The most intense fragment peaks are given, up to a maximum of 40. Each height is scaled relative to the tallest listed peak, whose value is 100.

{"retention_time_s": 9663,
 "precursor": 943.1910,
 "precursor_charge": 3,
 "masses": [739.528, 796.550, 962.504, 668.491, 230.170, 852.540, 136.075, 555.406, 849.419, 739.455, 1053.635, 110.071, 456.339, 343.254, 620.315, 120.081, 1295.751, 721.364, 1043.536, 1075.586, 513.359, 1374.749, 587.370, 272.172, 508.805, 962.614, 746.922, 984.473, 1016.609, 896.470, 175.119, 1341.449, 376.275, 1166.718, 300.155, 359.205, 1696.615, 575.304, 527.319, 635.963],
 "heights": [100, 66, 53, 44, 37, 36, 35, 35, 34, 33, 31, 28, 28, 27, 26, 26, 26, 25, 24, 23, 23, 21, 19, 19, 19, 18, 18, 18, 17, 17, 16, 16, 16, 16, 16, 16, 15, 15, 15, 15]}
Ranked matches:
1) [TMT6plex]-LLVLAGPC[Carbamidomethyl]LEGTGELLLQTGGFSPR 99%
Modified residues: a TMT 6/10/11-plex tag on the N-terminus and carbamidomethylation on C8
Molecular formula: C124[13C]4H212N31[15N]O37S
Calculated mass: 2826.5516 Da
Precursor mass error: -0.2 ppm
Cleavages seen: 18 of 24
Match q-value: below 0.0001
Precursor neutral mass: 2826.551 Da
Marked peaks:
175.119 y1 +R
272.172 y2 +P
359.205 y3 +S
620.315 y6 +GGF
721.364 y7 +T
849.419 y8 +Q
962.504 y9 +L
1075.586 y10 +L
1374.749 y13 +GEL
343.254 b1 +[TMT6plex]-L
456.339 b2 +L
555.406 b3 +V
668.491 b4 +L
739.528 b5 +A
796.550 b6 +G
1053.635 b8 +PC[Carbamidomethyl]
1166.718 b9 +L
1295.751 b10 +E
300.155 int(LEG)
120.081 immonium F
230.170 whole tag

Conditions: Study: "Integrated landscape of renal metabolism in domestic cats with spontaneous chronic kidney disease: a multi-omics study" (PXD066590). Taxon: Felis catus. Peptides were produced with trypsin as the protease. The data come from Orbitrap Fusion Lumos.